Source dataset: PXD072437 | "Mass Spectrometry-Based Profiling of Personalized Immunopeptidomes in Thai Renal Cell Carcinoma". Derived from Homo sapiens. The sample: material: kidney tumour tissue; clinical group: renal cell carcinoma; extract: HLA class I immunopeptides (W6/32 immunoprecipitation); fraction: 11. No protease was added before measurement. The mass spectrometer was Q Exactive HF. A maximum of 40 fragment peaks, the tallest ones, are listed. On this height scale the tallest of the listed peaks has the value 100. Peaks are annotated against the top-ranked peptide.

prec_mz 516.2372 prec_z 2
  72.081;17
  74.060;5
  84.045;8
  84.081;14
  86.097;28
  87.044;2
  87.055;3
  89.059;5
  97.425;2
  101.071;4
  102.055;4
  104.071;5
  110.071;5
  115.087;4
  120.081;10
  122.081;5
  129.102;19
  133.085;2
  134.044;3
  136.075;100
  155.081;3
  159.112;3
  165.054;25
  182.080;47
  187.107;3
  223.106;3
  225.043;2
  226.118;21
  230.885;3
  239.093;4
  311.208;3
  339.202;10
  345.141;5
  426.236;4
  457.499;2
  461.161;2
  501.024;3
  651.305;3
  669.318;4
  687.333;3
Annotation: {"imm(Q-NH3)": 84.045, "imm(L/I)": 86.097, "imm(Q)": 101.071, "imm(Y)": 136.075, "y(1)": 182.080, "b(2)": 226.118, "a(3)": 311.208, "b(3)": 339.202, "y(2)": 345.141, "b(4)": 426.236, "b(7)-H2O": 669.318, "b(7)": 687.333}
Candidate sequences:
1) PQISSSSYY | 0.99
Modified residues: none; Elemental formula: C46H66N10O17; Monoisotopic mass: 1030.4607 Da; Precursor error: -0.9 ppm; Matched intensity: 59%; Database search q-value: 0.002; From protein: Bile acid receptor (NR1H4, Q96RI1); Protein positions: 69-77; Taxon: Homo sapiens